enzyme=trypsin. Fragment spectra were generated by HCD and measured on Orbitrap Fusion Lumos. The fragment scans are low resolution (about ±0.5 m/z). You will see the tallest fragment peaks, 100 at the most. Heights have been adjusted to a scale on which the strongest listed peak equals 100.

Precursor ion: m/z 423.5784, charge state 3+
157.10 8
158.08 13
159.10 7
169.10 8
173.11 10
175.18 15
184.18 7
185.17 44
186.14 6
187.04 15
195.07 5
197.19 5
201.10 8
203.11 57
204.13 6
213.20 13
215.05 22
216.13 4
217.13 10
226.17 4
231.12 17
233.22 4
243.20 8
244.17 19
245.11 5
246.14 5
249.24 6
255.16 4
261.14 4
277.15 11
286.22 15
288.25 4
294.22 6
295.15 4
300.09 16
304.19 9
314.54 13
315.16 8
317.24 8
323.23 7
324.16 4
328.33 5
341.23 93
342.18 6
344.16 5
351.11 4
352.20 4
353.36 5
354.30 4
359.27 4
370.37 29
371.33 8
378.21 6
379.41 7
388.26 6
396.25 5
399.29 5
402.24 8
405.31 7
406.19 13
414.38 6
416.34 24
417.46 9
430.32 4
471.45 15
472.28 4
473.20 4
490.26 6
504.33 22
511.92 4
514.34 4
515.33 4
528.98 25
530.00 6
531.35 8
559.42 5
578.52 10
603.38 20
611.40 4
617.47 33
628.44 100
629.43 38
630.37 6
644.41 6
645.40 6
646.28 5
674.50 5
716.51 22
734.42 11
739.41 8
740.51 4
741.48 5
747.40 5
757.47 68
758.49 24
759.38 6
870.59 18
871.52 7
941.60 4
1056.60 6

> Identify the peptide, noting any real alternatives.
IVDAIEPDKLR (99%)

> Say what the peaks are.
{"y1": 175.18, "y2": 288.25, "y3": 416.34, "y4": 531.35, "y5": 628.44, "y6": 757.47, "y6++": 379.41, "y7": 870.59, "y8": 941.60, "y8++": 471.45, "y9": 1056.60, "y9++": 528.98, "y10++": 578.52, "b2": 213.20, "b3": 328.33, "y1-NH3": 158.08, "y4-NH3": 514.34, "a2": 185.17, "y8+++ or y5++": 314.54, "y3 M+1": 417.46, "y5 M+1": 629.43, "y6 M+1": 758.49, "y7 M+1": 871.52}

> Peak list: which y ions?
y1, y2, y3, y4, y5, y6, y7, y8, y9 and y10.

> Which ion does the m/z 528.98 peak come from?
Peak at m/z 528.98, assigned y9++: the last 9 residues (DAIEPDKLR), charge 2+.

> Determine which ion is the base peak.
The peak at m/z 628.44 comes from y5, that is, the last 5 residues (PDKLR), charge 1+.